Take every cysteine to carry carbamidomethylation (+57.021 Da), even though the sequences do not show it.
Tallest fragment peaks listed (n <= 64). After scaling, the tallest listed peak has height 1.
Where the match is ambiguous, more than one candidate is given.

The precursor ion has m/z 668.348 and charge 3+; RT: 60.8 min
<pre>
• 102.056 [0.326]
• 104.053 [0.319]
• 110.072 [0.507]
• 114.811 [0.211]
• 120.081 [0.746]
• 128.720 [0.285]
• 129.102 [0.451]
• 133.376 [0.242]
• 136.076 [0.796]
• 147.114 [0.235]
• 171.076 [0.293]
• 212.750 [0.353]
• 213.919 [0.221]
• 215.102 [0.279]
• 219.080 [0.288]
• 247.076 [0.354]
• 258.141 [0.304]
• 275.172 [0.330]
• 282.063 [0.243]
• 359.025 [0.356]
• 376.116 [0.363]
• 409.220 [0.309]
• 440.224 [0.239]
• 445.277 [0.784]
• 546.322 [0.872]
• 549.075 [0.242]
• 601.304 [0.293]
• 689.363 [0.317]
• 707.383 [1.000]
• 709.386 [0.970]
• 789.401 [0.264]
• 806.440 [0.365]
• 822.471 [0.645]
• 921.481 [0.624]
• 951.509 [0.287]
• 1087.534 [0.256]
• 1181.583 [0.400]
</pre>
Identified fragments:
147.114,y1 +K
275.172,y2 +Q
445.277,y4 +GL
546.322,y5 +T
709.386,y6 +Y
822.471,y7 +L
951.509,y8 +E
409.220,b4
707.383,b7 +LNA
806.440,b8 +V
921.481,b9 +D
129.102,y1-H2O
258.141,y2-NH3
789.401,y14-NH3++
689.363,b7-H2O
215.102,internal VD
219.080,internal DM-CO
247.076,internal DM
376.116,internal DME
102.056,E immonium
104.053,M immonium
110.072,H immonium
136.076,Y immonium
Matches:
- GLHTLNAVDMELYTGLQK - very strong, 99%
Modifications: none; Molecular formula: C88H143N23O28S; Observed mass: 2002.022 Da

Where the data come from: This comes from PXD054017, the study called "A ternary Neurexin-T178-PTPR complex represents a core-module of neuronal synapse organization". Organisms in this study: Mus musculus and Rattus norvegicus. Digestion was done with trypsin.